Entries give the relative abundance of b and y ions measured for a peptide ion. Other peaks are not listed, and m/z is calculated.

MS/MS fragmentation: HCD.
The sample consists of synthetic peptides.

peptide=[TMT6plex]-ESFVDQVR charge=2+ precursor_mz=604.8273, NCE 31
productMz:175.119, y:310, ion:y1
productMz:274.187, y:30, ion:y2
productMz:359.213, y:180, ion:b1
productMz:402.246, y:910, ion:y3
productMz:446.245, y:70, ion:b2
productMz:517.273, y:30, ion:y4
productMz:593.313, y:180, ion:b3
productMz:616.341, y:40, ion:y5
productMz:692.382, y:250, ion:b4
productMz:763.410, y:70, ion:y6
productMz:807.409, y:1000, ion:b5
productMz:850.442, y:240, ion:y7
productMz:935.467, y:340, ion:b6
productMz:1034.536, y:150, ion:b7

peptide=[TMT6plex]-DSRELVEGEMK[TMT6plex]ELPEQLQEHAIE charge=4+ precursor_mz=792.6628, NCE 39
productMz:148.060, y:70, ion:y1
productMz:261.145, y:30, ion:y2
productMz:294.669, y:100, ion:b3²⁺
productMz:345.197, y:470, ion:b1
productMz:359.190, y:100, ion:b4²⁺
productMz:415.732, y:40, ion:b5²⁺
productMz:432.229, y:10, ion:b2
productMz:465.266, y:60, ion:b6²⁺
productMz:469.241, y:90, ion:y4
productMz:529.788, y:200, ion:b7²⁺
productMz:558.298, y:40, ion:b8²⁺
productMz:578.315, y:160, ion:b11³⁺
productMz:597.293, y:20, ion:y10²⁺
productMz:598.326, y:20, ion:y13³⁺
productMz:621.329, y:1000, ion:b12³⁺
productMz:622.820, y:190, ion:b9²⁺
productMz:659.024, y:930, ion:b13³⁺
productMz:688.340, y:60, ion:b10²⁺
productMz:691.375, y:80, ion:b14³⁺
productMz:717.373, y:30, ion:b4
productMz:734.389, y:690, ion:b15³⁺
productMz:777.075, y:820, ion:b16³⁺
productMz:814.770, y:190, ion:b17³⁺
productMz:839.426, y:30, ion:y7
productMz:857.456, y:130, ion:b18³⁺
productMz:866.969, y:50, ion:b11²⁺
productMz:900.470, y:120, ion:b19³⁺
productMz:931.490, y:300, ion:b12²⁺
productMz:988.032, y:210, ion:b13²⁺
productMz:1058.568, y:40, ion:b7
productMz:1101.080, y:130, ion:b15²⁺
productMz:1165.109, y:130, ion:b16²⁺
productMz:1244.632, y:30, ion:b9
productMz:1375.672, y:20, ion:b10

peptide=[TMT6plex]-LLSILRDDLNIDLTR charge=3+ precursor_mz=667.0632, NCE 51
productMz:175.119, y:1000, ion:y1
productMz:276.167, y:150, ion:y2
productMz:343.254, y:490, ion:b1
productMz:389.251, y:520, ion:y3
productMz:456.338, y:290, ion:b2
productMz:463.323, y:20, ion:b6²⁺
productMz:504.278, y:60, ion:y4
productMz:520.837, y:30, ion:b7²⁺
productMz:543.370, y:440, ion:b3
productMz:578.350, y:210, ion:b8²⁺
productMz:617.362, y:30, ion:y5
productMz:634.892, y:20, ion:b9²⁺
productMz:656.454, y:110, ion:b4
productMz:691.914, y:70, ion:b10²⁺
productMz:731.405, y:40, ion:y6
productMz:769.539, y:40, ion:b5
productMz:805.969, y:10, ion:b12²⁺
productMz:844.489, y:70, ion:y7
productMz:959.516, y:20, ion:y8
productMz:1074.543, y:10, ion:y9

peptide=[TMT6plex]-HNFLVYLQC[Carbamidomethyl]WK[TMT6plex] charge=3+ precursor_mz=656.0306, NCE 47
productMz:184.118, y:20, ion:b1²⁺
productMz:241.140, y:530, ion:b2²⁺
productMz:314.674, y:970, ion:b3²⁺
productMz:367.229, y:490, ion:b1
productMz:371.216, y:250, ion:b4²⁺
productMz:376.276, y:860, ion:y1
productMz:420.750, y:20, ion:b5²⁺
productMz:481.272, y:870, ion:b2
productMz:482.268, y:160, ion:y5²⁺
productMz:562.355, y:480, ion:y2
productMz:628.340, y:1000, ion:b3
productMz:722.386, y:310, ion:y3
productMz:741.424, y:700, ion:b4
productMz:840.493, y:300, ion:b5
productMz:850.444, y:80, ion:y4
productMz:963.528, y:30, ion:y5
productMz:1003.556, y:40, ion:b6
productMz:1116.640, y:20, ion:b7

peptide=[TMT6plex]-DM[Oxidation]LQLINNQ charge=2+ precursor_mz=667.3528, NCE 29
productMz:147.076, y:410, ion:y1
productMz:261.119, y:360, ion:y2
productMz:345.197, y:200, ion:b1
productMz:375.162, y:250, ion:y3
productMz:488.246, y:40, ion:y4
productMz:492.233, y:110, ion:b2
productMz:605.317, y:200, ion:b3
productMz:733.375, y:800, ion:b4
productMz:846.459, y:1000, ion:b5
productMz:959.543, y:620, ion:b6
productMz:1073.586, y:240, ion:b7
productMz:1187.629, y:60, ion:b8

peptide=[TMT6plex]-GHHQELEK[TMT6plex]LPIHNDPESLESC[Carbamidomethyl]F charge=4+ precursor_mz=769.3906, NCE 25
productMz:166.086, y:378, ion:y1
productMz:281.158, y:22, ion:b3²⁺
productMz:326.117, y:578, ion:y2
productMz:345.188, y:44, ion:b4²⁺
productMz:409.709, y:22, ion:b5²⁺
productMz:413.149, y:311, ion:y3
productMz:424.251, y:67, ion:b2
productMz:510.965, y:44, ion:b9³⁺
productMz:542.192, y:89, ion:y4
productMz:561.310, y:44, ion:b3
productMz:581.010, y:22, ion:b11³⁺
productMz:626.697, y:44, ion:b12³⁺
productMz:664.711, y:44, ion:b13³⁺
productMz:703.053, y:333, ion:b14³⁺
productMz:709.401, y:22, ion:b8²⁺
productMz:735.404, y:44, ion:b15³⁺
productMz:778.418, y:178, ion:b16³⁺
productMz:807.429, y:156, ion:b17³⁺
productMz:845.124, y:244, ion:b18³⁺
productMz:871.012, y:44, ion:b11²⁺
productMz:884.437, y:22, ion:y20³⁺
productMz:888.138, y:1000, ion:b19³⁺
productMz:917.148, y:533, ion:b20³⁺
productMz:968.403, y:67, ion:y8
productMz:970.492, y:111, ion:b21³⁺
productMz:1054.076, y:133, ion:b14²⁺

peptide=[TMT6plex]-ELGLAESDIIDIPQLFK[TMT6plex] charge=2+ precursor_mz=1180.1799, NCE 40
productMz:359.213, y:480, ion:b1
productMz:376.276, y:340, ion:y1
productMz:472.297, y:240, ion:b2
productMz:523.344, y:330, ion:y2
productMz:529.318, y:450, ion:b3
productMz:636.428, y:220, ion:y3
productMz:642.402, y:420, ion:b4
productMz:713.440, y:300, ion:b5
productMz:764.487, y:60, ion:y4
productMz:842.482, y:250, ion:b6
productMz:861.540, y:1000, ion:y5
productMz:929.514, y:90, ion:b7
productMz:974.624, y:220, ion:y6
productMz:1044.541, y:730, ion:b8
productMz:1089.651, y:100, ion:y7
productMz:1157.625, y:210, ion:b9
productMz:1202.735, y:50, ion:y8
productMz:1270.709, y:100, ion:b10
productMz:1315.819, y:40, ion:y9
productMz:1385.736, y:630, ion:b11
productMz:1430.846, y:10, ion:y10
productMz:1498.820, y:90, ion:b12
productMz:1517.878, y:20, ion:y11
productMz:1646.920, y:20, ion:y12
productMz:1717.957, y:10, ion:y13

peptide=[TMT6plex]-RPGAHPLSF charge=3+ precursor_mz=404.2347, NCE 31
productMz:166.086, y:140, ion:y1
productMz:253.118, y:70, ion:y2
productMz:306.195, y:30, ion:b4²⁺
productMz:374.724, y:1000, ion:b5²⁺
productMz:386.271, y:20, ion:b1
productMz:423.251, y:190, ion:b6²⁺
productMz:479.793, y:80, ion:b7²⁺
productMz:523.309, y:10, ion:b8²⁺
productMz:611.383, y:70, ion:b4
productMz:748.442, y:80, ion:b5

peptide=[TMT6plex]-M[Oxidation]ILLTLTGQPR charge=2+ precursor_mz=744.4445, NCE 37
productMz:175.119, y:277, ion:y1
productMz:272.172, y:446, ion:y2
productMz:377.206, y:361, ion:b1
productMz:400.230, y:60, ion:y3
productMz:457.252, y:229, ion:y4
productMz:490.290, y:169, ion:b2
productMz:558.299, y:217, ion:y5
productMz:603.374, y:181, ion:b3
productMz:671.383, y:349, ion:y6
productMz:716.458, y:157, ion:b4
productMz:772.431, y:639, ion:y7
productMz:817.505, y:181, ion:b5
productMz:885.515, y:795, ion:y8
productMz:930.590, y:72, ion:b6
productMz:998.599, y:1000, ion:y9
productMz:1088.659, y:24, ion:b8
productMz:1111.683, y:699, ion:y10
productMz:1313.770, y:48, ion:b10

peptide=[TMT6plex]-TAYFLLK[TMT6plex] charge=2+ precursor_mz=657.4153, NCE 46
productMz:331.218, y:700, ion:b1
productMz:376.276, y:570, ion:y1
productMz:402.255, y:880, ion:b2
productMz:489.360, y:360, ion:y2
productMz:565.318, y:1000, ion:b3
productMz:602.444, y:200, ion:y3
productMz:712.387, y:620, ion:b4
productMz:749.512, y:130, ion:y4
productMz:825.471, y:200, ion:b5
productMz:912.576, y:50, ion:y5
productMz:938.555, y:20, ion:b6
productMz:983.613, y:30, ion:y6

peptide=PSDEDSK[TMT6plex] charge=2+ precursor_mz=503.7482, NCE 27
productMz:185.092, y:570, ion:b2
productMz:300.119, y:300, ion:b3
productMz:376.276, y:590, ion:y1
productMz:429.162, y:370, ion:b4
productMz:463.308, y:930, ion:y2
productMz:544.189, y:480, ion:b5
productMz:578.335, y:660, ion:y3
productMz:707.377, y:500, ion:y4
productMz:822.404, y:940, ion:y5
productMz:909.436, y:1000, ion:y6

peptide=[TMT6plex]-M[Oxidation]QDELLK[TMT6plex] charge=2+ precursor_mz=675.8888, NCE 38
productMz:376.276, y:1000, ion:y1
productMz:377.206, y:120, ion:b1
productMz:489.360, y:340, ion:y2
productMz:505.264, y:10, ion:b2
productMz:602.444, y:170, ion:y3
productMz:620.291, y:60, ion:b3
productMz:731.486, y:280, ion:y4
productMz:749.334, y:40, ion:b4
productMz:846.513, y:90, ion:y5
productMz:862.418, y:30, ion:b5
productMz:974.572, y:90, ion:y6

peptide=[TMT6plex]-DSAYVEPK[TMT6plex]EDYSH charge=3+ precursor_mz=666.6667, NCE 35
productMz:156.077, y:1000, ion:y1
productMz:243.109, y:310, ion:y2
productMz:345.197, y:100, ion:b1
productMz:406.172, y:80, ion:y3
productMz:432.229, y:60, ion:b2
productMz:503.266, y:220, ion:b3
productMz:521.199, y:30, ion:y4
productMz:552.780, y:130, ion:y7²⁺
productMz:617.301, y:20, ion:y8²⁺
productMz:650.242, y:10, ion:y5
productMz:666.330, y:390, ion:b4
productMz:674.879, y:60, ion:b8²⁺
productMz:739.401, y:50, ion:b9²⁺
productMz:765.398, y:150, ion:b5
productMz:796.914, y:400, ion:b10²⁺
productMz:878.446, y:100, ion:b11²⁺
productMz:894.441, y:130, ion:b6
productMz:921.962, y:110, ion:b12²⁺
productMz:1104.552, y:50, ion:y7
productMz:1233.595, y:10, ion:y8

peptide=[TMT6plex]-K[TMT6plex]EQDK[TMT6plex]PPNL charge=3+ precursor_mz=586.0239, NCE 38
productMz:132.102, y:40, ion:y1
productMz:246.145, y:40, ion:y2
productMz:294.218, y:80, ion:b1²⁺
productMz:343.198, y:180, ion:y3
productMz:358.739, y:220, ion:b2²⁺
productMz:422.768, y:110, ion:b3²⁺
productMz:440.250, y:940, ion:y4
productMz:480.282, y:1000, ion:b4²⁺
productMz:587.428, y:50, ion:b1
productMz:658.911, y:360, ion:b5²⁺
productMz:707.437, y:30, ion:b6²⁺
productMz:716.471, y:30, ion:b2
productMz:797.508, y:310, ion:y5
productMz:912.535, y:40, ion:y6
productMz:959.556, y:240, ion:b4
productMz:1040.594, y:40, ion:y7
productMz:1169.636, y:30, ion:y8